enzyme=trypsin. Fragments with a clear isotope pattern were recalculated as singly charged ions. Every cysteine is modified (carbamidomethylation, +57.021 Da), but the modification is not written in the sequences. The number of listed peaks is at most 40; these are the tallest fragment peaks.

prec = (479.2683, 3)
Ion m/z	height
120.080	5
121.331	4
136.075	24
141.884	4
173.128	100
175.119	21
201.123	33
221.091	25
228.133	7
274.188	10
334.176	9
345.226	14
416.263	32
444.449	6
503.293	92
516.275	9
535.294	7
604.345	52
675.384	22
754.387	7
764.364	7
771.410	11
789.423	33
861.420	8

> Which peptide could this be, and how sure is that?
TVYGLLNATSAAVR (prob. 0.99)

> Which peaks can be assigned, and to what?
175.119,y1
274.188,y2
345.226,y3
416.263,y4
503.293,y5
604.345,y6
675.384,y7
789.423,y8
201.123,b2
771.410,y8-H2O
173.128,a2
221.091,internal-YG
228.133,internal-LN
334.176,internal-YGL
136.075,Y immonium